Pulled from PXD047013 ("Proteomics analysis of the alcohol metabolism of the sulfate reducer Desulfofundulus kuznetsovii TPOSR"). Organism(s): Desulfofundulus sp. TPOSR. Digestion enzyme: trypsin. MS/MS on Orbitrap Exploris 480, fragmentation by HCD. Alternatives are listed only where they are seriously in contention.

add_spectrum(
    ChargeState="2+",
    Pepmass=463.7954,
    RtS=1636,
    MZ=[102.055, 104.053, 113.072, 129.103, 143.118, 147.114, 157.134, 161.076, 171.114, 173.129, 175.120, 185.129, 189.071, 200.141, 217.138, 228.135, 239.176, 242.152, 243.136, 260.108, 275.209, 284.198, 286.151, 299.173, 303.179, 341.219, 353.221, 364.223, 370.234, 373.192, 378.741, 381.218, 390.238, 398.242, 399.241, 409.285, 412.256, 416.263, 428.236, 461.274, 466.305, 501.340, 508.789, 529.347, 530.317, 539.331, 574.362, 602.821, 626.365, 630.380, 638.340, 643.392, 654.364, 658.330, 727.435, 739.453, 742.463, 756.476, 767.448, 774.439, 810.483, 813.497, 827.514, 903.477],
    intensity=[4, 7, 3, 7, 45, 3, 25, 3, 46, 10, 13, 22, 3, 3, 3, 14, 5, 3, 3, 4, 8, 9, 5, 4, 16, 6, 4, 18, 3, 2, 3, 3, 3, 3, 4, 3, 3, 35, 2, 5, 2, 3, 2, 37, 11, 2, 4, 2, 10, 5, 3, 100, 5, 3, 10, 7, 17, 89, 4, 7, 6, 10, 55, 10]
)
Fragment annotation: y5 = 643.392; y6 = 756.476; y7 = 827.514; b2 = 171.114; a2 = 143.118; y4 = 529.347; y3 = 416.263; internal-AL-CO = 157.134; internal-AL = 185.129; y2 = 303.179; internal-LN = 228.135; y1 = 175.120; y5-NH3 = 626.365; b3 = 284.198; y6-NH3 = 739.453; internal-LNL = 341.219; y7-NH3 = 810.483; y2-NH3 = 286.151; y3-NH3 = 399.241; internal-ALN = 299.173; b4 = 398.242; internal-LN-CO = 200.141; internal-ALNL = 412.256; y6^2 = 378.741; b4-NH3 = 381.218; internal-LQ = 242.152
Top candidate: VALNLLQR
ID confidence: 0.99
Theoretical neutral mass: 925.5709 Da; Mass error: +5.8 ppm; Explained intensity: 74%; Cleavages seen: 7 of 7; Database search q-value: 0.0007; Residues whose order the peaks leave open: none